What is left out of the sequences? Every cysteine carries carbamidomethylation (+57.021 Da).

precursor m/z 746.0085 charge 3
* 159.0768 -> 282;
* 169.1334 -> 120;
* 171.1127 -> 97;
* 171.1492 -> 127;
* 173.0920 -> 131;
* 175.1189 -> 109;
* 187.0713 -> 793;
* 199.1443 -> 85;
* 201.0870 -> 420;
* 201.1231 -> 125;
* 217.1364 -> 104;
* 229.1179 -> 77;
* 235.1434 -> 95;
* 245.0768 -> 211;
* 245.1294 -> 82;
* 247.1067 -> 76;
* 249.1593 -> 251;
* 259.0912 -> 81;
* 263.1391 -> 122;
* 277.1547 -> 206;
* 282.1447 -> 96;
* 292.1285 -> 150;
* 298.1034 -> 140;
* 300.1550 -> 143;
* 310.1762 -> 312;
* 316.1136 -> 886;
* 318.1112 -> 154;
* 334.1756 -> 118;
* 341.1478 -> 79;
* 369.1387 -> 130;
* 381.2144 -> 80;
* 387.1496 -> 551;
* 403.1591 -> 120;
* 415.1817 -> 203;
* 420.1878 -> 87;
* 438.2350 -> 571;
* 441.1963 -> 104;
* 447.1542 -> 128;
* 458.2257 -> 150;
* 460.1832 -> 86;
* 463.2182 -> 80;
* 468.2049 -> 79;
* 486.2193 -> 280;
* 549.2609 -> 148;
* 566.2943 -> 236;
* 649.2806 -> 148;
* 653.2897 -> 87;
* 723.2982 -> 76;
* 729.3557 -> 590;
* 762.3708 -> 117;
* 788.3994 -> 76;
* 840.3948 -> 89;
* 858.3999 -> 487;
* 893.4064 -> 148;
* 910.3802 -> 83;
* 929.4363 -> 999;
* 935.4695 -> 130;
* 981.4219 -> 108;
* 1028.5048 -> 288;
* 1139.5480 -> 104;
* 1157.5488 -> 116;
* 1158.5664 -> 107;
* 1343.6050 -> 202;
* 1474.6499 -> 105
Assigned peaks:
310.1762 → y2 +YK
381.2144 → y3 +A
438.2350 → y4 +G
566.2943 → y5 +Q
729.3557 → y6 +Y
858.3999 → y7 +E
929.4363 → y8 +A
1028.5048 → y9 +V
1157.5488 → y10 +E
1343.6050 → y12 +GE
1474.6499 → y13 +M
187.0713 → b2 +AD
316.1136 → b3 +E
387.1496 → b4 +A
486.2193 → b5 +V
649.2806 → b6 +Y
762.3708 → b7 +L
893.4064 → b8 +M
549.2609 → y5-NH3
840.3948 → y7-H2O
298.1034 → b3-H2O
369.1387 → b4-H2O
468.2049 → b5-H2O
159.0768 → a2
458.2257 → a5
171.1127 → internal AV
173.0920 → internal EA-CO
201.0870 → internal EA
201.1231 → internal EV-CO
217.1364 → internal LM-CO
229.1179 → internal EV
235.1434 → internal VY-CO
245.0768 → internal DE
245.1294 → internal LM
249.1593 → internal YL-CO
259.0912 → internal EE
263.1391 → internal VY
277.1547 → internal YL
282.1447 → internal EAV-H2O
292.1285 → internal YQ
300.1550 → internal EAV
318.1112 → internal MGE
334.1756 → internal AVY
415.1817 → internal DEAV
420.1878 → internal YQGA
447.1542 → internal MGEE
463.2182 → internal EAVY
Best match: ADEAVYLMGEEVAEYQGAYK - very high
Mods: none
Theoretical neutral mass: 2235.0042 Da
Precursor error: -0.2 ppm
Bonds covered: 16 of 19
From protein: Pyruvate dehydrogenase E1 component subunit beta (pdhB, Q5LR88)
Residues: 153-172
Protein's organism: Ruegeria pomeroyi
Residues whose order the peaks leave open: A1-D2, G9-E10, Y19-K20

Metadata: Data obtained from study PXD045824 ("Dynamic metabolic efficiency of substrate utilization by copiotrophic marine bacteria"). Species listed for the study: Alteromonas macleodii and Ruegeria pomeroyi DSS-3. Conditions of this sample: strain: DSS-3; material: cells; medium: acetate. The proteins had been digested by trypsin. Instrument = Orbitrap Fusion.